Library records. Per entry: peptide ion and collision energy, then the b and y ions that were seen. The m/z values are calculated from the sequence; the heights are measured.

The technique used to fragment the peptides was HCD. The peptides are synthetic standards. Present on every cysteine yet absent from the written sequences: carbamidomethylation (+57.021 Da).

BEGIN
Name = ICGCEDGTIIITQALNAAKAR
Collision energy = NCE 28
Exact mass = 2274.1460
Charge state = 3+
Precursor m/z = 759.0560
m/z	I	ion
1269.764	5	y12
1156.680	8	y11
1119.481	3	b10
1081.538	9	y20²⁺
1043.596	13	y10
1006.397	7	b9
1001.523	100	y19²⁺
973.012	13	y18²⁺
942.548	7	y9
893.313	2	b8
892.997	18	y17²⁺
828.476	17	y16²⁺
814.489	11	y8
770.962	14	y15²⁺
743.452	8	y7
742.451	2	y14²⁺
735.244	1	b6
691.928	3	y13²⁺
635.385	5	y12²⁺
630.368	8	y6
620.217	2	b5
578.844	6	y11²⁺
522.301	5	y10²⁺
516.325	3	y5
491.174	4	b4
471.778	1	y9²⁺
445.288	4	y4
374.251	2	y3
372.230	2	y7²⁺
331.143	5	b3
315.688	1	y6²⁺
274.122	39	b2
246.156	3	y2
175.119	4	y1
END

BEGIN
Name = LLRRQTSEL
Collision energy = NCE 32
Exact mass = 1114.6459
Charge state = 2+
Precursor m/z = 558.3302
m/z	I	ion
733.384	3	y6
539.378	2	b4
501.788	100	y8²⁺
492.783	10	b8²⁺
445.246	1	y7²⁺
428.262	2	b7²⁺
384.746	1	b6²⁺
383.277	1	b3
348.177	1	y3
334.222	2	b5²⁺
270.192	1	b4²⁺
261.145	1	y2
227.175	1	b2
132.102	3	y1
END

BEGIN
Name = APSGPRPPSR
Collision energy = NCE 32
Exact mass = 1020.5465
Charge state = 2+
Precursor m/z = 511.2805
m/z	I	ion
853.464	10	y8
847.442	47	b9
566.305	31	b6
475.762	38	y9²⁺
456.257	62	y4
427.236	15	y8²⁺
383.720	15	y7²⁺
355.209	7	y6²⁺
313.151	11	b4
256.129	13	b3
175.119	100	y1
169.097	31	b2
END

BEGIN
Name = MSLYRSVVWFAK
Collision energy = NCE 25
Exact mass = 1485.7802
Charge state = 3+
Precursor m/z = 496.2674
m/z	I	ion
1122.576	1	b9
936.497	1	b8
837.429	1	b7
836.466	1	y7
749.434	1	y6
738.360	1	b6
678.377	100	y11²⁺
650.366	4	y5
634.861	37	y10²⁺
578.319	12	y9²⁺
561.792	1	b9²⁺
551.298	5	y4
496.787	1	y8²⁺
495.227	1	b4
468.752	1	b8²⁺
419.218	1	b7²⁺
369.684	1	b6²⁺
365.218	3	y3
332.164	1	b3
326.168	1	b5²⁺
325.687	1	y5²⁺
276.152	1	y4²⁺
219.080	7	b2
218.150	3	y2
183.113	1	y3²⁺
147.113	3	y1
END

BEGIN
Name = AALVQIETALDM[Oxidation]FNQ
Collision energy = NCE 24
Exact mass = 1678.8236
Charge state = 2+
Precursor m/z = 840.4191
m/z	I	ion
1533.762	6	b14
1424.673	4	y12
1419.719	17	b13
1325.604	16	y11
1272.650	31	b12
1197.546	9	y10
1125.615	25	b11
1084.462	27	y9
1010.588	38	b10
955.419	30	y8
897.504	50	b9
854.371	16	y7
826.467	40	b8
783.334	24	y6
725.419	54	b7
670.250	24	y5
596.377	97	b6
555.223	15	y4
483.293	70	b5
408.188	22	y3
355.234	86	b4
261.119	23	y2
256.166	100	b3
147.076	22	y1
143.081	5	b2
END

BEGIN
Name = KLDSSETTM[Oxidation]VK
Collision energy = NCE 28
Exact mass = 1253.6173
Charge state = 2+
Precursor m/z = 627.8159
m/z	I	ion
1126.530	56	y10
1108.519	13	b10
1013.446	100	y9
1009.451	15	b9
898.419	33	y8
862.415	4	b8
811.387	17	y7
761.368	4	b7
724.355	9	y6
660.320	7	b6
595.312	14	y5
554.763	2	b10²⁺
531.277	2	b5
494.264	5	y4
444.245	4	b4
393.217	6	y3
357.213	21	b3
246.181	10	y2
242.186	17	b2
147.113	15	y1
END

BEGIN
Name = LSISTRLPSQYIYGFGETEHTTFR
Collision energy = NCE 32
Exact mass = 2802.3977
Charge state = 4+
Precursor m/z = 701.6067
m/z	I	ion
1444.649	27	y12
1281.586	37	y11
1246.679	17	b11
1224.564	14	y10
1083.616	18	b10
1077.496	41	y9
897.445	17	y23³⁺
891.432	30	y7
868.434	18	y22³⁺
830.740	16	y21³⁺
790.384	16	y6
779.370	16	y13²⁺
722.828	100	y12²⁺
661.342	31	y5
641.297	80	y11²⁺
623.843	11	b11²⁺
612.786	26	y10²⁺
539.252	33	y9²⁺
524.283	25	y4
510.741	9	y8²⁺
446.220	11	y7²⁺
423.235	12	y3
331.174	11	y5²⁺
322.187	7	y2
201.123	69	b2
175.119	27	y1
END

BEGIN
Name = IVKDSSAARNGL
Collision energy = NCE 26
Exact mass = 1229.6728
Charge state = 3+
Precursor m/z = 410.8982
m/z	I	ion
890.433	51	y9
775.406	19	y8
701.383	4	b7
688.374	13	y7
630.346	10	b6
601.342	57	y6
559.302	91	y11²⁺
550.296	29	b11²⁺
543.314	3	b5
530.305	100	y5
521.786	4	b10²⁺
509.767	85	y10²⁺
464.764	4	b9²⁺
459.267	25	y4
456.282	3	b4
351.195	3	b7²⁺
344.690	2	y7²⁺
315.676	2	b6²⁺
303.166	3	y3
301.174	3	y6²⁺
265.656	2	y5²⁺
213.160	14	b2
189.123	4	y2
132.102	8	y1
END